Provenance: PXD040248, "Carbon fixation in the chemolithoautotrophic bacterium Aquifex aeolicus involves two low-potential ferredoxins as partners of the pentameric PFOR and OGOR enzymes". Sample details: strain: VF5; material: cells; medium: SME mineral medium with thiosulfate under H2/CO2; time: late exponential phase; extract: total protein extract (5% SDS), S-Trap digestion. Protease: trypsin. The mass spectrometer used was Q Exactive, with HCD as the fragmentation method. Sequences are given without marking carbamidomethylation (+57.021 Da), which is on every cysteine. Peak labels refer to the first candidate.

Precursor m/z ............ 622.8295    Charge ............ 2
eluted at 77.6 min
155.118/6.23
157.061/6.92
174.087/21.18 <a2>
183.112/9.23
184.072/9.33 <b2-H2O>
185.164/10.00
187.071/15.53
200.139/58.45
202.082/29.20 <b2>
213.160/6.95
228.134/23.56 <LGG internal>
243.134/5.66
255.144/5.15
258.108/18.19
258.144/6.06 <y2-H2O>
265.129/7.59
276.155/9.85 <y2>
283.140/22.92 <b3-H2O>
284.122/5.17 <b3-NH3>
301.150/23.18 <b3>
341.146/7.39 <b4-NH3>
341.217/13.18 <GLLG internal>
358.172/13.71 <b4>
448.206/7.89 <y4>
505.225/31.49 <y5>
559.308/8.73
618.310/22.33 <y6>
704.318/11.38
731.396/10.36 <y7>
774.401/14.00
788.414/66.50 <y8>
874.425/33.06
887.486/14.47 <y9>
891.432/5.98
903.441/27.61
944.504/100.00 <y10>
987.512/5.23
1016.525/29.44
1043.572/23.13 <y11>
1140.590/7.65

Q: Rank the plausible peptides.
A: NSVGVGLLGGDEK
Assignment confidence: 99%

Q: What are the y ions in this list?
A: y2, y4, y5, y6, y7, y8, y9, y10 and y11.

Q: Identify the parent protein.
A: Outer membrane protein assembly factor BamA (omp, O67326), residues 604 to 616.

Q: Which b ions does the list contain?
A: b2, b3 and b4.

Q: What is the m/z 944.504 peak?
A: The peak at m/z 944.504 is the ion y10, which here means the last 10 residues (GVGLLGGDEK), charge 1+.